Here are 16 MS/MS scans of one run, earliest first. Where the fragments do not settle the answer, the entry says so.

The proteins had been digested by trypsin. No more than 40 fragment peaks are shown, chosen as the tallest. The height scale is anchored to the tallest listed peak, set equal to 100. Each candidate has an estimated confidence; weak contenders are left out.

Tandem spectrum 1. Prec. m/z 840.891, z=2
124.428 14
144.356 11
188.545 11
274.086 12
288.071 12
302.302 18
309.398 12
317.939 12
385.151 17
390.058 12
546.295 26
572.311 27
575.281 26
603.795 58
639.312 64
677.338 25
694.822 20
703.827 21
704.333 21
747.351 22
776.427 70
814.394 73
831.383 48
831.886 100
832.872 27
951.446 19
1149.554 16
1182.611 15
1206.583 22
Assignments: 546.295 y6+, 677.338 y7+ +M, 814.394 y8+ +H, 951.446 y9+ +H, 1149.554 y11+ +PT, 575.281 y11++, 1206.583 y12+ +G, 603.795 y12++, 639.312 y13++ +A, 703.827 y14++ +E, 747.351 y15++ +S, 694.822 y14-H2O++, 385.151 b3-H2O+, 831.383 p-H2O++, 831.886 p-NH3++, 704.333 y14++ 13C
Matches: {"WSEAGPTHHMAAATGR isolated at M+1": "99%"}
Modifications: none
Formula: C71H106N24O22S
Calculated mass: 1678.7634 Da
Neutral mass: 1679.767 Da (M+1 peak)

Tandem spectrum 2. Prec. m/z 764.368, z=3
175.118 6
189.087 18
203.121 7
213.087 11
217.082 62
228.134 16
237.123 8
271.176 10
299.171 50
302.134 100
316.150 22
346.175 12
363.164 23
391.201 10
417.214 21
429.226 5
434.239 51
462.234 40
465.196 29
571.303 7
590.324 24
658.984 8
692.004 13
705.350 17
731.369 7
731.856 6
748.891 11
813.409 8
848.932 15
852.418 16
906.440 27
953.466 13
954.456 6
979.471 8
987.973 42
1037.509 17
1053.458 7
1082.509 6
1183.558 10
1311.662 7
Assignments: 175.118 y1+ +R, 590.324 y6+, 705.350 y7+ +D, 852.418 y8+ +F, 953.466 y9+ +T, 1082.509 y10+ +E, 1183.558 y11+ +T, 1311.662 y12+ +K, 748.891 y14++ +GK, 813.409 y15++ +E, 848.932 y16++ +A, 906.440 y17++ +D, 987.973 y18++ +Y, 658.984 y18+++, 1037.509 y19++ +V, 692.004 y19+++, 217.082 b2+ +SE, 316.150 b3+ +V, 189.087 a2+
Matches: {"SEVYDAEGKKTETFDGSISAR isolated at M+1": "90%"}
Modifications: none
Formula: C97H152N26O38
Calculated mass: 2289.0761 Da
Neutral mass: 2290.082 Da (M+1 peak)

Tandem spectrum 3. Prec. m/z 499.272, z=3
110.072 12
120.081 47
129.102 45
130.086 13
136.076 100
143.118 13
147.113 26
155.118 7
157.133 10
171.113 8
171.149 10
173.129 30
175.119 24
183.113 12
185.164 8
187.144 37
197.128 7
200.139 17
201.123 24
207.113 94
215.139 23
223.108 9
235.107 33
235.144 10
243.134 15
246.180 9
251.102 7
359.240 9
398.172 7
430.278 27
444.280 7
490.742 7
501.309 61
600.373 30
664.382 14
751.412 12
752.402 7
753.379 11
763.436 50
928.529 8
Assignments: 175.119 y1+ +R, 359.240 y3+ +AL, 430.278 y4+ +A, 664.382 y6+ +YA, 751.412 y7+ +S, 201.123 a2+, 136.076 Y immonium
Matches: {"EVGKDTLSYAAALR isolated at M+2": "90%"}
Modifications: none
Formula: C65H108N18O22
Calculated mass: 1492.7886 Da
Neutral mass: 1494.794 Da (M+2 peak)

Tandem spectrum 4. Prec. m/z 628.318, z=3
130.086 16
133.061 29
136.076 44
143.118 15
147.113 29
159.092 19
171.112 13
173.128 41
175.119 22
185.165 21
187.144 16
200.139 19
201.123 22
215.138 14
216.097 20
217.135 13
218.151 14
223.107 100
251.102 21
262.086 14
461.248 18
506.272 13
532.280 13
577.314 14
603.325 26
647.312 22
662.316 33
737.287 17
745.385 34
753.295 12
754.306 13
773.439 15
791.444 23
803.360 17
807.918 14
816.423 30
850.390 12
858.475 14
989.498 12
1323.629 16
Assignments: 147.113 y1+ +K, 461.248 y3+ +WQ, 532.280 y4+ +A, 603.325 y5+ +A, 773.439 y7+ +GI, 989.498 y9+ +TD, 816.423 y15++, 251.102 b2+ +SY, 130.086 y1-NH3+, 807.918 y15-NH3++, 223.107 a2+, 143.118 internal-GI-CO, 171.112 internal-GI, 187.144 internal-LT-CO, 215.138 internal-LT, 136.076 Y immonium, 159.092 W immonium
Matches: {"SYTGDQKLTDGIAAWQK isolated at M+1": "90%"}
Modifications: none
Formula: C83H128N22O28
Calculated mass: 1880.9268 Da
Neutral mass: 1881.932 Da (M+1 peak)

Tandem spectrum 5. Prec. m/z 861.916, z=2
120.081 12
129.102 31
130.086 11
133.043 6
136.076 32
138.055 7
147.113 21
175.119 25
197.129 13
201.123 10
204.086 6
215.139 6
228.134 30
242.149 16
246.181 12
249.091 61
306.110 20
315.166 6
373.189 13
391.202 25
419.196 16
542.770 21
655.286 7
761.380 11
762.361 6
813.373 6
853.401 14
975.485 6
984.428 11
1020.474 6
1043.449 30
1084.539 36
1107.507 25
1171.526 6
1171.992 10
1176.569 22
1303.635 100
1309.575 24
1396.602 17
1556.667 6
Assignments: 175.119 y1+ +R, 761.380 y7+, 1020.474 y9+ +QM, 1107.507 y10+ +S, 1303.635 y12+ +PV, 249.091 b2+ +M[Oxidation]T, 306.110 b3+ +G, 419.196 b4+ +I, 813.373 b8-NH3+, 391.202 a4+, 315.166 internal-VSQ
Matches: {"M[Oxidation]TGIPVSQMGATDIER isolated at M+1": "90%"}
Modifications: oxidation on M1
Formula: C70H120N20O26S2
Calculated mass: 1720.8124 Da
Neutral mass: 1721.817 Da (M+1 peak)

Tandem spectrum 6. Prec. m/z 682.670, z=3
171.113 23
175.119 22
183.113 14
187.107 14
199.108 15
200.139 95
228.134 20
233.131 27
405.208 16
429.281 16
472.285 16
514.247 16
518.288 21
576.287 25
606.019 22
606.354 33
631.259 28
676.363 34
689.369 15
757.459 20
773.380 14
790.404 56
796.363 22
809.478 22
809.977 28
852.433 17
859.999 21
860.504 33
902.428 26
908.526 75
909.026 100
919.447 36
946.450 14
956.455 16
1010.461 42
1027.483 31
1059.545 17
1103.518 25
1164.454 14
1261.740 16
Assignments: 175.119 y1+ +R, 405.208 y3+ +TE, 518.288 y4+ +L, 676.363 y6+ +GT, 790.404 y7+ +N, 919.447 y8+ +E, 1027.483 b9+, 514.247 b9++, 773.380 y7-NH3+, 902.428 y8-NH3+, 796.363 b7-NH3+, 1010.461 b9-NH3+
Matches: {"QGIHVYDVDVENGTLTER isolated at M+1": "90%"}
Modifications: none
Formula: C87H137N25O32
Calculated mass: 2043.9861 Da
Neutral mass: 2044.988 Da (M+1 peak)

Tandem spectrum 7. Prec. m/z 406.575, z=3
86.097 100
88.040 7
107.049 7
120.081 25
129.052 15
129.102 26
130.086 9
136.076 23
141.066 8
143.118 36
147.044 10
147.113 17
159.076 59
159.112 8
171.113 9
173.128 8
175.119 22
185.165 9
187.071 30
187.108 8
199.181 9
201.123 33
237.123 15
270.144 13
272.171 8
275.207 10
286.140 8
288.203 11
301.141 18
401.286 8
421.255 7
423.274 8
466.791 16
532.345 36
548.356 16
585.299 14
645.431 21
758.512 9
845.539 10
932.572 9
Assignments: no assignments
Matches: not identified
Neutral mass: 1216.703 Da

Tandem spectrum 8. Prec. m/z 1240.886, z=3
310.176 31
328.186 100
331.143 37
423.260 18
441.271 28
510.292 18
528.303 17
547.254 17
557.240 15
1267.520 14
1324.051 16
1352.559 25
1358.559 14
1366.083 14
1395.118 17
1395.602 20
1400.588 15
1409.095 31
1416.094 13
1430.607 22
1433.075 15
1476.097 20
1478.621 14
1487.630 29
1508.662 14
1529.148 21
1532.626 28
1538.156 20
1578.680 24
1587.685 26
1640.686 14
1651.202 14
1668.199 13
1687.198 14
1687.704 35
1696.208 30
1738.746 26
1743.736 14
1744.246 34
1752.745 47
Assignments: 547.254 y5+, 1640.686 y29++, 328.186 b3+ +EVV, 441.271 b4+ +L, 528.303 b5+ +S, 1366.083 b24++, 1487.630 b26++ +QD, 1538.156 b27++ +T, 1587.685 b28++ +V, 1696.208 b30++ +C[Carbamidomethyl]G, 1752.745 b31++ +L, 1508.662 y27-NH3++, 310.176 b3-H2O+, 423.260 b4-H2O+, 510.292 b5-H2O+, 1478.621 b26-H2O++, 1529.148 b27-H2O++, 1578.680 b28-H2O++, 1687.198 b30-H2O++, 1687.704 b30-NH3++, 1743.736 b31-H2O++, 1744.246 b31-NH3++, 331.143 internal-C[Carbamidomethyl]GL
Matches: {"EVVLSC[Carbamidomethyl]PNGGSLTHTYTHIESC[Carbamidomethyl]QC[Carbamidomethyl]QDTVC[Carbamidomethyl]GLPT": "90%"}
Modifications: carbamidomethylation on C6, carbamidomethylation on C22, carbamidomethylation on C24 and carbamidomethylation on C29
Formula: C153H242N44O56S4
Calculated mass: 3719.6324 Da
Neutral mass: 3719.636 Da

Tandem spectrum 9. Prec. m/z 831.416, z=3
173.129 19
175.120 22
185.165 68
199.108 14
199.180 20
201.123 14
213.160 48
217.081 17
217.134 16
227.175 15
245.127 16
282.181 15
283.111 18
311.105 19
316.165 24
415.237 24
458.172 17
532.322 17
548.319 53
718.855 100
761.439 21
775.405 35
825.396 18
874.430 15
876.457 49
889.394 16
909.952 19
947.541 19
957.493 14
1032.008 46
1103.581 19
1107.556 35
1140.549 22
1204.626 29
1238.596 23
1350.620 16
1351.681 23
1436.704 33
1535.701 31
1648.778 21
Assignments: 1350.620 y11+, 1535.701 y13+ +NA, 1648.778 y14+ +I, 874.430 y15++ +V, 909.952 y16++ +A, 1032.008 y18++ +PF, 213.160 b2+ +VL, 282.181 b3-H2O+, 185.165 a2+, 316.165 internal-PFA
Matches: {"VLSEPFAVINADDYYGKEAYVK isolated at M+1": "90%"}
Modifications: none
Formula: C116H171N25O36
Calculated mass: 2490.2319 Da
Neutral mass: 2491.226 Da (M+1 peak)

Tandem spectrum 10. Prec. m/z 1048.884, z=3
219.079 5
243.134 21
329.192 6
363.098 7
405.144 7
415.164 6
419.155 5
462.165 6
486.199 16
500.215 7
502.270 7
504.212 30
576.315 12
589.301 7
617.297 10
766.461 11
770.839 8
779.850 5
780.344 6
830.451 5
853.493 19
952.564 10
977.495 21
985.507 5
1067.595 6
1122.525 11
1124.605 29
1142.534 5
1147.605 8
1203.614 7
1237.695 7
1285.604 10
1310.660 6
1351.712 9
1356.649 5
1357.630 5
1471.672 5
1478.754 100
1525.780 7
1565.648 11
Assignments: 329.192 y3+ +GPR, 766.461 y7+, 853.493 y8+ +S, 952.564 y9+ +V, 1067.595 y10+ +D, 1124.605 y11+ +G, 1237.695 y12+ +L, 1351.712 y13+ +N, 1525.780 y15+ +SS, 576.315 b5+
Matches: {"NKGYLPGQGPFVAAFASSNLGDVSPNILGPR isolated at M+1": "90%"}
Modifications: none
Formula: C142H219N39O42
Calculated mass: 3142.6200 Da
Neutral mass: 3143.630 Da (M+1 peak)

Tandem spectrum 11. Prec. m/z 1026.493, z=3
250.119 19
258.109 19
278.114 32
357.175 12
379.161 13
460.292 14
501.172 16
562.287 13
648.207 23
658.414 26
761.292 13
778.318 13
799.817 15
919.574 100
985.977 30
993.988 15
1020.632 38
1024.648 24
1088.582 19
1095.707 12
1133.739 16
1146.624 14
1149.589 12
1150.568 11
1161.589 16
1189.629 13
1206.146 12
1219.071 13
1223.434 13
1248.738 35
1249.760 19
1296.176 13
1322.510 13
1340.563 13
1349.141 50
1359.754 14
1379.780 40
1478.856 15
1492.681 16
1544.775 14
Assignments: 919.574 y9+, 460.292 y9++, 1020.632 y10+ +T, 1248.738 y12+ +DL, 1379.780 y13+ +M, 1478.856 y14+ +V, 1149.589 y21++, 1206.146 y22++ +L, 778.318 b7+, 501.172 b5-NH3+, 648.207 b6-NH3+, 761.292 b7-NH3+, 1223.434 b11-H2O+, 1322.510 b12-H2O+, 258.109 internal-QE
Matches: {"QTGC[Carbamidomethyl]AM[Oxidation]LC[Carbamidomethyl]ESSVQEVMDLTPVAHLAAIK isolated at M+2": "55%"}
Neutral mass: 3076.457 Da (M+2 peak)

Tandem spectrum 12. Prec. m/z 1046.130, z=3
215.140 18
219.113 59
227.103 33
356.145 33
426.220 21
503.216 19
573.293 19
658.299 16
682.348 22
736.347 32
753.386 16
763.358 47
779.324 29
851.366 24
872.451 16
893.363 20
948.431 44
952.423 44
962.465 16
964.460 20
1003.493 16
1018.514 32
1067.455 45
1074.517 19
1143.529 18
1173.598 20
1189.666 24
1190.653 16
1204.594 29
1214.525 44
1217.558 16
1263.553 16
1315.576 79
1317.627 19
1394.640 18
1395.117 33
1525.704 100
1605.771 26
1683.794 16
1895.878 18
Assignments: 426.220 y4+, 573.293 y5+ +F, 736.347 y6+ +Y, 851.366 y7+ +D, 952.423 y8+ +T, 1067.455 y9+ +D, 1214.525 y10+ +F, 1315.576 y11+ +T, 658.299 y11++, 1525.704 y13+ +PI, 763.358 y13++, 1683.794 y15+ +GT, 1895.878 y17+ +PD, 948.431 y17++, 1143.529 y20++ +FEN, 1394.640 y24++, 219.113 b2+ +AF, 215.140 internal-IT, 227.103 internal-EP, 356.145 internal-EPE, 503.216 internal-FEPE, 779.324 internal-PEEFFE
Matches: {"AFEPEEFFENPDGTPITFDTDYFGGHR isolated at M+1": "95%"}
Modifications: none
Formula: C144H191N33O47
Calculated mass: 3134.3570 Da
Neutral mass: 3135.368 Da (M+1 peak)

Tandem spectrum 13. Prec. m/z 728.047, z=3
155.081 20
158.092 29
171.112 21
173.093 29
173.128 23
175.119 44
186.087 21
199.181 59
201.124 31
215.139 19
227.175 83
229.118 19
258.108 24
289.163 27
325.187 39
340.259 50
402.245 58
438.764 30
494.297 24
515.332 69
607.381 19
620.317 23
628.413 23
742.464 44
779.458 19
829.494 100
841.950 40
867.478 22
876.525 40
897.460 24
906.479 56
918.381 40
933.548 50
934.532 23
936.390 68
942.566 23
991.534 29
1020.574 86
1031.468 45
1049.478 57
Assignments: 494.297 y4+, 607.381 y5+ +I, 779.458 y7+ +TA, 876.525 y8+ +P, 438.764 y8++, 933.548 y9+ +G, 1020.574 y10+ +S, 841.950 y16++, 906.479 y17++ +E, 991.534 y19++ +GI, 258.108 b3+ +EAG, 936.390 b9+, 1049.478 b10+ +I, 897.460 y17-H2O++, 918.381 b9-H2O+, 1031.468 b10-H2O+, 173.093 a2+, 155.081 internal-GP, 171.112 internal-GI, 173.128 internal-LS-CO, 199.181 internal-IL-CO, 201.124 internal-LS, 215.139 internal-IT, 227.175 internal-IL
Matches: {"EAGIEGLDEILSGPTAITFVK plus a sodium ion in place of a proton (+21.982 Da), site not determined": "90%"}
Neutral mass: 2181.119 Da

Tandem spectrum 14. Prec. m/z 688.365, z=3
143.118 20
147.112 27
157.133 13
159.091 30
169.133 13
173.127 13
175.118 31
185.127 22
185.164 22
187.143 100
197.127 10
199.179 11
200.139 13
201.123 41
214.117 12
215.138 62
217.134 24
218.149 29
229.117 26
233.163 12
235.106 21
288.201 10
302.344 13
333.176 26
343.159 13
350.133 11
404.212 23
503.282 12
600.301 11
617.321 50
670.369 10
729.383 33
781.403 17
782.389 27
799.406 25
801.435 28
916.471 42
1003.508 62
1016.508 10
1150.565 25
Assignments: 147.112 y1+ +K, 218.149 y2+ +A, 333.176 y3+ +D, 404.212 y4+ +A, 503.282 y5+ +V, 617.321 y6+ +N, 801.435 y8+ +LA, 916.471 y9+ +D, 1003.508 y10+ +S, 1150.565 y11+ +F, 215.138 b2+ +TI, 670.369 b6+, 799.406 b7+ +E, 200.139 y2-H2O+, 201.123 y2-NH3+, 600.301 y6-NH3+, 197.127 b2-H2O+, 781.403 b7-H2O+, 782.389 b7-NH3+, 187.143 a2+, 157.133 internal-LA-CO, 185.127 internal-LA, 214.117 internal-NV, 229.117 internal-ID, 235.106 internal-FS, 343.159 internal-IDN, 350.133 internal-FSD
Matches: {"TIIDNLEIFSDLANVADAK isolated at M+1": "99%"}
Modifications: none
Formula: C91H148N22O32
Calculated mass: 2061.0630 Da
Neutral mass: 2062.073 Da (M+1 peak)

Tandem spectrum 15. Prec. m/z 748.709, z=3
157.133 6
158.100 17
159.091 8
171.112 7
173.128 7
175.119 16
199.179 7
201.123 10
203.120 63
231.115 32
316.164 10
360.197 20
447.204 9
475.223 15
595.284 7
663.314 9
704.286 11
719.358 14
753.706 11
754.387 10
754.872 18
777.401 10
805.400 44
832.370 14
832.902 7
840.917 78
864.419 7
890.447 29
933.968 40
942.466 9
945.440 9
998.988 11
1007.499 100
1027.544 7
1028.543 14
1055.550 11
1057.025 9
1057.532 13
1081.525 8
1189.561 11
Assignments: no assignments
Matches: not identified
Neutral mass: 2243.105 Da

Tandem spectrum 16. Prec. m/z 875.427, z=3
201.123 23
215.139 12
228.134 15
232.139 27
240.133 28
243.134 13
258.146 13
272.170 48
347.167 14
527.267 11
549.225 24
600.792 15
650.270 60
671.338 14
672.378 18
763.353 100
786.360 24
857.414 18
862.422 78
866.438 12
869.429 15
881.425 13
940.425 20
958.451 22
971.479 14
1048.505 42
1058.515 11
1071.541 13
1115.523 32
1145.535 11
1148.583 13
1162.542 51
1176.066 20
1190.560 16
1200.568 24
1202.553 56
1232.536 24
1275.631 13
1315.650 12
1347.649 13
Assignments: 232.139 y2+ +GR, 347.167 y3+ +D, 549.225 y5+ +SD, 650.270 y6+ +T, 763.353 y7+ +I, 862.422 y8+ +V, 1048.505 y9+ +W, 1162.542 y10+ +N, 1275.631 y11+ +L, 671.338 b6+, 786.360 b7+ +D, 857.414 b8+ +A, 958.451 b9+ +T, 1071.541 b10+ +L, 1200.568 b11+ +E, 600.792 b11++, 1347.649 b12+ +F, 1145.535 y10-NH3+, 940.425 b9-H2O+, 527.267 b10-H2O++, 215.139 internal-TL, 228.134 internal-LN, 243.134 internal-LE
Matches: {"ADQKDIDATLEFLNWVITSDDGR isolated at M+2": "99%"}
Modifications: none
Formula: C114H176N30O41
Calculated mass: 2621.2609 Da
Neutral mass: 2623.259 Da (M+2 peak)